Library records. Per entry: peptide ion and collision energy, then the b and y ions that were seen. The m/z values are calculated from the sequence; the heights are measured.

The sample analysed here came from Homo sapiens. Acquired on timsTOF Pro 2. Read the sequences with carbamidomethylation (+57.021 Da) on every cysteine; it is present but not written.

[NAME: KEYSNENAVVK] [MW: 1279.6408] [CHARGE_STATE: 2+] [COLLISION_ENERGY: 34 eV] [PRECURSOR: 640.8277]
peak 416.287 / 84 [y4]
peak 936.406 / 50 [b8]
peak 1023.511 / 100 [y9]
peak 1035.474 / 43 [b9]
peak 1134.543 / 73 [b10]
//

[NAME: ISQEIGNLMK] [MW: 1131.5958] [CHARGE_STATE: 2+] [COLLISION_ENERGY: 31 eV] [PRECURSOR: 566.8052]
peak 391.237 / 54 [y3]
peak 458.225 / 49 [b4]
peak 562.302 / 63 [y5]
peak 675.386 / 73 [y6]
peak 742.373 / 53 [b7]
peak 804.428 / 28 [y7]
peak 855.457 / 16 [b8]
peak 932.487 / 57 [y8]
peak 1019.519 / 100 [y9]
//

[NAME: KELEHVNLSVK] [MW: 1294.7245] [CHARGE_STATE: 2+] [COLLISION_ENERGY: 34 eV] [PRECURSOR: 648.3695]
peak 446.297 / 100 [y4]
peak 736.399 / 55 [b6]
peak 796.468 / 79 [y7]
peak 963.526 / 52 [b8]
peak 1038.594 / 24 [y9]
peak 1167.637 / 55 [y10]
//

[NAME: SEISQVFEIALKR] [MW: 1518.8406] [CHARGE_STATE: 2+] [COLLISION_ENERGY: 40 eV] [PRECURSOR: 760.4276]
peak 217.082 / 34 [b2]
peak 303.214 / 26 [y2]
peak 330.166 / 31 [b3]
peak 416.298 / 22 [y3]
peak 417.198 / 41 [b4]
peak 487.335 / 41 [y4]
peak 545.257 / 43 [b5]
peak 600.419 / 30 [y5]
peak 644.325 / 27 [b6]
peak 729.462 / 24 [y6]
peak 791.393 / 18 [b7]
peak 876.530 / 100 [y7]
peak 920.436 / 16 [b8]
peak 975.599 / 34 [y8]
peak 1033.520 / 26 [b9]
peak 1103.657 / 31 [y9]
peak 1104.557 / 26 [b10]
peak 1190.689 / 25 [y10]
peak 1303.773 / 24 [y11]
//

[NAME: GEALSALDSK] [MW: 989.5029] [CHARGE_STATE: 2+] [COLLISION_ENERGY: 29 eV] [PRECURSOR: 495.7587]
peak 234.145 / 39 [y2]
peak 258.108 / 35 [b3]
peak 349.172 / 42 [y3]
peak 371.193 / 30 [b4]
peak 458.225 / 21 [b5]
peak 462.256 / 50 [y4]
peak 533.293 / 29 [y5]
peak 620.325 / 100 [y6]
peak 733.409 / 43 [y7]
peak 804.446 / 55 [y8]
//

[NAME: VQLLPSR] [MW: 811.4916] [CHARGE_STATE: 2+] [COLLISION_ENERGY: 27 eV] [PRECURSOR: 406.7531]
peak 341.218 / 66 [b3]
peak 359.204 / 84 [y3]
peak 472.288 / 100 [y4]
peak 585.372 / 62 [y5]
peak 713.430 / 19 [y6]
//

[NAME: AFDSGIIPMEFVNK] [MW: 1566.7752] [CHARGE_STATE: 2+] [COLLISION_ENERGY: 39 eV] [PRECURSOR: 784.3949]
peak 261.156 / 23 [y2]
peak 334.140 / 24 [b3]
peak 478.193 / 36 [b5]
peak 507.293 / 22 [y4]
peak 591.277 / 46 [b6]
peak 636.335 / 39 [y5]
peak 704.361 / 22 [b7]
peak 767.376 / 11 [y6]
peak 801.414 / 19 [b8]
peak 864.428 / 100 [y7]
peak 977.512 / 66 [y8]
peak 1061.497 / 21 [b10]
peak 1090.597 / 25 [y9]
peak 1147.618 / 17 [y10]
peak 1208.566 / 20 [b11]
peak 1234.650 / 10 [y11]
peak 1349.677 / 19 [y12]
//

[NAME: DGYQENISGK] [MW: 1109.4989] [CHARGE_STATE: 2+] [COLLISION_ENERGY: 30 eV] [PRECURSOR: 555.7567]
peak 291.166 / 100 [y3]
peak 336.119 / 94 [b3]
peak 647.336 / 92 [y6]
peak 775.394 / 46 [y7]
peak 820.347 / 44 [b7]
peak 938.458 / 93 [y8]
//

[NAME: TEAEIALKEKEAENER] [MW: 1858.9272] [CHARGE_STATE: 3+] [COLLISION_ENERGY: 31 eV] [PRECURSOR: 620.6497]
peak 302.135 / 67 [b3]
peak 431.177 / 71 [b4]
peak 544.261 / 31 [b5]
peak 547.247 / 37 [y4]
peak 618.284 / 100 [y5]
peak 621.832 / 67 [b11 2+]
peak 623.325 / 64 [y10 2+]
peak 658.844 / 51 [y11 2+]
peak 715.386 / 65 [y12 2+]
peak 747.327 / 44 [y6]
peak 779.907 / 46 [y13 2+]
peak 815.426 / 71 [y14 2+]
peak 843.415 / 27 [b15 2+]
peak 875.422 / 50 [y7]
peak 879.947 / 54 [y15 2+]
peak 1004.464 / 44 [y8]
peak 1132.559 / 36 [y9]
peak 1245.643 / 55 [y10]
//

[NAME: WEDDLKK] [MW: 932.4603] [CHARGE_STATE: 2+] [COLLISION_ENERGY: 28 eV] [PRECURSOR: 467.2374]
peak 503.319 / 51 [y4]
peak 546.183 / 43 [b4]
peak 618.346 / 100 [y5]
peak 659.267 / 43 [b5]
peak 747.388 / 39 [y6]
//

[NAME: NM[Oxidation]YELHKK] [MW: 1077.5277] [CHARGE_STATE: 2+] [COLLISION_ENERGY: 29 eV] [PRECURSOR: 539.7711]
peak 262.086 / 70 [b2]
peak 425.149 / 79 [b3]
peak 525.351 / 47 [y4]
peak 654.393 / 54 [y5]
peak 804.334 / 63 [b6]
peak 817.457 / 100 [y6]
peak 932.429 / 17 [b7]
peak 964.492 / 69 [y7]
//